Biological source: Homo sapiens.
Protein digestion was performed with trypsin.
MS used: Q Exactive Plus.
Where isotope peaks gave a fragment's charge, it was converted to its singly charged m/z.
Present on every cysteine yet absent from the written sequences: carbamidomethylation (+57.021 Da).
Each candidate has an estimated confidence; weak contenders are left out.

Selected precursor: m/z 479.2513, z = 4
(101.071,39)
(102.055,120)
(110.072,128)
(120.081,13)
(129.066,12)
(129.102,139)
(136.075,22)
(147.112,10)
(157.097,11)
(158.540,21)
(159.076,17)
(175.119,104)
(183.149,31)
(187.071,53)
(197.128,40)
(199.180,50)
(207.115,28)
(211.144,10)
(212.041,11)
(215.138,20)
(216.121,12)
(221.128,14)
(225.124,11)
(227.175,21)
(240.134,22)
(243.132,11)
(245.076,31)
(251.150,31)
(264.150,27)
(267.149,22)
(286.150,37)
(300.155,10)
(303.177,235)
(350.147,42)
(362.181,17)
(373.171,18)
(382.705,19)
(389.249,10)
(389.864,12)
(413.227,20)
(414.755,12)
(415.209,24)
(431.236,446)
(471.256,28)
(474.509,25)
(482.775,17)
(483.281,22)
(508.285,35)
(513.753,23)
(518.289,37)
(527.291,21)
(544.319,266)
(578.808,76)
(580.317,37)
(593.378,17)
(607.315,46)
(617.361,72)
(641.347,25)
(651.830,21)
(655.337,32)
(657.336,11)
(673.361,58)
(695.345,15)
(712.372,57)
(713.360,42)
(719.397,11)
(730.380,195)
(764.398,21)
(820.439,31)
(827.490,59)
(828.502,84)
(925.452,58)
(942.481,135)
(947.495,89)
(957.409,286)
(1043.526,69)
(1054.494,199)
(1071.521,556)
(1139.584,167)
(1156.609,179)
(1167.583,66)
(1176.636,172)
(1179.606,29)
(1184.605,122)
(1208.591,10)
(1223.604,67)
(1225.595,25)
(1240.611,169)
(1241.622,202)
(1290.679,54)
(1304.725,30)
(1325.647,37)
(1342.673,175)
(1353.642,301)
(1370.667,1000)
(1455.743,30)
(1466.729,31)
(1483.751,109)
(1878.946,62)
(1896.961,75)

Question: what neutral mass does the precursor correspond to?
1912.976 Da; that is (m/z − 1.00728) times 4.

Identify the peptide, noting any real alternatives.
* KEDYLRHEIGELQQR	99%

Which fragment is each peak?
immonium Q = 101.071, immonium E = 102.055, immonium H = 110.072, immonium Y = 136.075, internal GE-CO = 159.076, y1 = 175.119, internal GE = 187.071, internal EI-CO = 215.138, y3++ = 216.121, internal EI-H2O = 225.124, b2-H2O = 240.134, internal EI = 243.132, internal ED = 245.076, y4-NH3++ = 264.150, y2-NH3 = 286.150, internal EIG = 300.155, y2 = 303.177, b3 = 373.171, y3-H2O = 413.227, y3 = 431.236, y4-NH3 = 527.291, y4 = 544.319, y5 = 673.361, y6-H2O = 712.372, y6-NH3 = 713.360, y6 = 730.380, b7-NH3 = 925.452, b7 = 942.481, a8 = 1043.526, b8-NH3 = 1054.494, b8 = 1071.521, a9 = 1156.609, b9-NH3 = 1167.583, b9 = 1184.605, b10-H2O = 1223.604, b10 = 1241.622, a11 = 1342.673, b11-NH3 = 1353.642, b11 = 1370.667, b12-NH3 = 1466.729, b12 = 1483.751

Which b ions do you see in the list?
b3, b7, b8, b9, b10, b11 and b12.

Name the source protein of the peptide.
TATA element modulatory factor (TMF1, P82094), residues 735 to 749.

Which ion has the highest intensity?
For m/z 1370.667, the assignment is b11: the first 11 residues (KEDYLRHEIGE), charge 1+.

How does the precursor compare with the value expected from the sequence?
Theoretical m/z = 479.2512, thus error = +0.3 ppm.